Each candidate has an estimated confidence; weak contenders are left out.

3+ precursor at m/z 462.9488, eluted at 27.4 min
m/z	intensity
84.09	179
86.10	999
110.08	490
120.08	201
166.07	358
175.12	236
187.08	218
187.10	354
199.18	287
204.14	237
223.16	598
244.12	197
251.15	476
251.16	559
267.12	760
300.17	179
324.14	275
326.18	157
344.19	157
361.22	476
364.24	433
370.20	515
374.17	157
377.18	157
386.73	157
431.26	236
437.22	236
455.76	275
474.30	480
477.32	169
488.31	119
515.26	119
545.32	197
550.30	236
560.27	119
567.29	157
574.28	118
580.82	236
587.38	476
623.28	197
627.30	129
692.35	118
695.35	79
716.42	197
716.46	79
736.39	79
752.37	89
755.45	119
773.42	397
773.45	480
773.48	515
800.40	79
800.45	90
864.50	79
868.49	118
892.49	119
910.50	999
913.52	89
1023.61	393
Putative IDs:
#1 ILHLHGELLSVR (0.99)
Mods: none
Mass error: +7.4 ppm
Matched intensity: 36%
Source protein: NAD-dependent protein deacylase (cobB, O25849)
Residues: 100-111
Taxon: Helicobacter pylori
Measured neutral mass: 1385.825 Da
Order not fixed by the main ion series: S10-V11
Assignments: y8 = 910.50, y4 = 474.30, y7 = 773.45, y3 = 361.22, y5 = 587.38, b3 = 364.24, y9 = 1023.61, a2 = 199.18, y8 2+ = 455.76, y1 = 175.12, LHGE internal = 437.22, y10 2+ = 580.82, y6 = 716.42, b4 = 477.32, y3-NH3 = 344.19, y7-H2O = 755.45, y8-H2O = 892.49, b7 = 800.45, b8 = 913.52

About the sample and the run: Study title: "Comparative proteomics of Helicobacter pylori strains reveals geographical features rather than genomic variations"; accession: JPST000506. Sample conditions: organism: Helicobacter pylori. The protease here was trypsin.